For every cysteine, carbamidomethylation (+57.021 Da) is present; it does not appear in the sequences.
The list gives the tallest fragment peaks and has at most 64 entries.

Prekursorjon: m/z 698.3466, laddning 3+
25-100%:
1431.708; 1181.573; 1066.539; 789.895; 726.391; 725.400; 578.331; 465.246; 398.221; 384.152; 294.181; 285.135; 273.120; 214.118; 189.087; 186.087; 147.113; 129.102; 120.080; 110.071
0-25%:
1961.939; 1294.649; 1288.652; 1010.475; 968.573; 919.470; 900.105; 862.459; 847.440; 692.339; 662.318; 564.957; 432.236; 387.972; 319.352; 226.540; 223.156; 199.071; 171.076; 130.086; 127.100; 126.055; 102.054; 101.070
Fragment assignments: 101.070 (imm(Q)) | 102.054 (a1+) | 110.071 (imm(H)) | 120.080 (imm(F)) | 129.102 (y1-H2O+) | 130.086 (y1-NH3+) | 147.113 (y1+) | 186.087 (GQ internal) | 189.087 (a2+) | 199.071 (b2-H2O+) | 273.120 (SGQ internal) | 285.135 (FH internal) | 294.181 (y2+) | 384.152 (b4-H2O+) | 398.221 (LFH internal) | 465.246 (y4+) | 578.331 (y5+) | 662.318 (b6+) | 692.339 (p-H2O+++) | 725.400 (y6+) | 789.895 (y13++) | 862.459 (y7+) | 919.470 (y8+) | 1010.475 (b9-NH3+) | 1066.539 (y9+) | 1181.573 (y10+) | 1294.649 (y11+) | 1431.708 (y12+)
Candidate: ESGQLFHIDFGHFLGNFK
Match confidence: 0.99
Alternatives: n/a
Elemental formula: C99H137N25O26 | Calculated mass: 2092.0167 Da | Share of listed intensity explained: 77% | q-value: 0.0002 | Residues whose order the peaks leave open: E1-L5, G15-N16

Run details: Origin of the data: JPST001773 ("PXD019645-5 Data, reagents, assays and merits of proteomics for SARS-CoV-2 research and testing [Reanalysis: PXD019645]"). Digestion enzyme: trypsin. The measurements were made on Orbitrap Fusion Lumos.